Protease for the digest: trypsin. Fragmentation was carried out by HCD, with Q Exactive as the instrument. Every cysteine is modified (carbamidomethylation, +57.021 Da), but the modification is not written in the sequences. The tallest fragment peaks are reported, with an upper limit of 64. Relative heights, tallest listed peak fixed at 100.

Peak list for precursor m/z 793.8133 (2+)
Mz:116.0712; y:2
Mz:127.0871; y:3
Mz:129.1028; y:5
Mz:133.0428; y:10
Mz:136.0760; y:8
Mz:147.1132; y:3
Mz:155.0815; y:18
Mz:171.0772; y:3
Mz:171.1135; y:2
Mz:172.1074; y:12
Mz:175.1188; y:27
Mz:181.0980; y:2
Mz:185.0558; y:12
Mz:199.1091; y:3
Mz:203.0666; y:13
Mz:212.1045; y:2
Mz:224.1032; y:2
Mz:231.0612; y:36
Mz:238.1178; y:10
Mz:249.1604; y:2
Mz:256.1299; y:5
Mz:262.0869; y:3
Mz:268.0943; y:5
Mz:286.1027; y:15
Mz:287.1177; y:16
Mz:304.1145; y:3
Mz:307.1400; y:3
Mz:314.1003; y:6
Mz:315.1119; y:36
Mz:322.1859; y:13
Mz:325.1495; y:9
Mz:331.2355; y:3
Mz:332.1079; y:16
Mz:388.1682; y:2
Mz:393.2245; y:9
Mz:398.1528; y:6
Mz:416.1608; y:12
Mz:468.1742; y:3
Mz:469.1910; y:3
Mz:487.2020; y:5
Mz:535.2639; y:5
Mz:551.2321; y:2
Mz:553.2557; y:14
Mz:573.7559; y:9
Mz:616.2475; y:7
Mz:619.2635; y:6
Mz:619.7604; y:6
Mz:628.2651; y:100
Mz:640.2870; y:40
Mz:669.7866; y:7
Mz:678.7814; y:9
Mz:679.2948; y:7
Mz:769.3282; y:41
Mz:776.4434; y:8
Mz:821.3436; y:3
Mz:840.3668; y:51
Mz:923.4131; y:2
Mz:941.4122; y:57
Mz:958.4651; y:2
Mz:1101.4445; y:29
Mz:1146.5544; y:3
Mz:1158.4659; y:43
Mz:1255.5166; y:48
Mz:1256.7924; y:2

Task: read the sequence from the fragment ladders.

The uncharged mass of the precursor at m/z 793.8133 (2+) is 1585.612 Da.

Take water plus a proton (19.018) as the start and read the y series from the C-terminus:
y1 175.1188: +156.1010 = R
y2 322.1859: +147.0671 = F
y3 393.2245: +71.0386 = A
y4 553.2557: +160.0312 = C(+57.02)
y5 640.2870: +87.0313 = S
y6 769.3282: +129.0412 = E
y7 840.3668: +71.0386 = A
y8 941.4122: +101.0454 = T
y9 1101.4445: +160.0323 = C(+57.02)
y10 1158.4659: +57.0214 = G
y11 1255.5166: +97.0507 = P
Difference between MH+ and the last y ion: 331.10 = a stretch that the mass alone does not identify

The b series goes from the N-terminus, and its starting value is a proton (1.007):
b2 231.0612: +230.0539 = maybe D + D
b3 332.1079: +101.0467 = T

Sequence with mass gaps: [gap 230.0539]TPGCTAESCAFR.

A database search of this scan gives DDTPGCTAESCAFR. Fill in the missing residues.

230.0539 Da is DD, whose residues add up to 230.054.
The whole peptide comes to 1585.614 Da, against 1585.612 measured.

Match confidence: confident, 99%
Peak labels: internal PG-CO at 127.0871, immonium C(cam) at 133.0428, internal PG at 155.0815, internal TP-CO at 171.1135, y1 at 175.1188, internal TP-H2O at 181.0980, internal TP at 199.1091, a2 at 203.0666, b2 at 231.0612, internal TPG-H2O at 238.1178, internal TPG at 256.1299, internal CT at 262.0869, a3 at 304.1145, b3-H2O at 314.1003, internal PGC at 315.1119, y2 at 322.1859, b3 at 332.1079, y3 at 393.2245, internal TPGC at 416.1608, b5-H2O at 468.1742, y9++ at 551.2321, y4 at 553.2557, y11-H2O++ at 619.2635, y11-H2O++ 13C at 619.7604, y11++ at 628.2651, y5 at 640.2870, y12-H2O++ at 669.7866, y12++ at 678.7814, y6 at 769.3282, y7 at 840.3668, y8 at 941.4122, y9 at 1101.4445, y10 at 1158.4659, y11 at 1255.5166